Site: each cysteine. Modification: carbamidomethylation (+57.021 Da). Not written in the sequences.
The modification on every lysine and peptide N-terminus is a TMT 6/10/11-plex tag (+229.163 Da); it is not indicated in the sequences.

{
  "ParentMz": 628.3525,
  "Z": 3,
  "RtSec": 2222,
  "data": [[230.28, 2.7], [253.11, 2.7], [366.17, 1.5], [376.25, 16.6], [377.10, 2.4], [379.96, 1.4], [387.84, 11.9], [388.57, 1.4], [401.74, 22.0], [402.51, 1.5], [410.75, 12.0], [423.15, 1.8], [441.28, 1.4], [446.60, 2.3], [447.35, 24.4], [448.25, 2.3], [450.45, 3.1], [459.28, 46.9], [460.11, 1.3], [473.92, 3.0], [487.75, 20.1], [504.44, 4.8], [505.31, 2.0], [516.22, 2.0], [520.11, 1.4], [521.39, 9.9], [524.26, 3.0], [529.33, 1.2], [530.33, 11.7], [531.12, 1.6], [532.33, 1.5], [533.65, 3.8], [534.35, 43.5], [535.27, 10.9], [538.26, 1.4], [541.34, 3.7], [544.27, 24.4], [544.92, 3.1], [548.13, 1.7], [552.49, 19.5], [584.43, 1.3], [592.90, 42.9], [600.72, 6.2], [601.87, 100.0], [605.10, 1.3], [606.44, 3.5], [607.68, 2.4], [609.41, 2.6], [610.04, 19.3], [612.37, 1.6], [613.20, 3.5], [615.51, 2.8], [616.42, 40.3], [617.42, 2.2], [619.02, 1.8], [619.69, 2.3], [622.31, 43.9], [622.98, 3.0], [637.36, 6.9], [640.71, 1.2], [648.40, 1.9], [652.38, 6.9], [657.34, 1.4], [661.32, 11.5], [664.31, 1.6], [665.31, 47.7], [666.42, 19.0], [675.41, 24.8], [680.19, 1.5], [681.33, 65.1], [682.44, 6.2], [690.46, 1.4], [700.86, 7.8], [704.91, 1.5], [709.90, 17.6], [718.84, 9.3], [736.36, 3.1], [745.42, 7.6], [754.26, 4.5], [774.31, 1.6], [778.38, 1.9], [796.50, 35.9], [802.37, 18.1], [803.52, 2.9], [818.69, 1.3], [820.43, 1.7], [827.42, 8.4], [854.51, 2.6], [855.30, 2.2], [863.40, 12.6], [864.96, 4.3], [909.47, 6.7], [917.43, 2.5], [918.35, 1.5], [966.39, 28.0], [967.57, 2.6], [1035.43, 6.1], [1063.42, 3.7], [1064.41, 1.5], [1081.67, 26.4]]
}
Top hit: PPQLHN[Deamidated]GLDFSAK (prob. 99%)
Modifications: deamidation on N6
Elemental formula: C80[13C]8H137N19[15N]2O24
Precursor mass error: +0.1 ppm
Share of listed intensity explained: 72%
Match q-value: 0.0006
Protein: Phosphoenolpyruvate carboxykinase, cytosolic [GTP] (Pck1, Q9Z2V4)
Organism: Mus musculus
Neutral mass: 1882.036 Da
Residues the ladder does not order: P1-Q3
Peak annotations:
m/z 601.87: b9^2+
m/z 681.33: y4
m/z 665.31: b4
m/z 459.28: b6^2+
m/z 622.31: precursor-18^3+
m/z 534.35: y3
m/z 592.90: b9-18^2+
m/z 796.50: y5
m/z 966.39: y7
m/z 1081.67: y8
m/z 675.41: b10^2+
m/z 447.35: y2
m/z 544.27: b8^2+
m/z 401.74: b5^2+
m/z 487.75: b7^2+
m/z 552.49: b3
m/z 610.04: y9^2+
m/z 802.37: b5
m/z 709.90: b11-18^2+
m/z 376.25: y1
m/z 535.27: y3 13C
m/z 718.84: b11^2+
m/z 909.47: y6
m/z 682.44: y4 13C
m/z 541.34: y8^2+
m/z 524.26: a3
m/z 803.52: b5 13C
m/z 967.57: y7 13C
m/z 917.43: b6
m/z 377.10: y1 13C
m/z 448.25: y2 13C
m/z 918.35: b6 13C

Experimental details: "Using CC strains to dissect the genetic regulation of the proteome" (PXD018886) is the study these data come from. The analysed material came from Mus musculus. Experimental condition: material: liver; strain: Collaborative Cross inbred strains (mixed); mixed: 10 Collaborative Cross mice of both sexes plus pooled reference channel. Protein cleavage by trypsin. Spectra from Orbitrap Fusion Lumos, fragmentation method CID. Fragment tolerance: 0.5 m/z.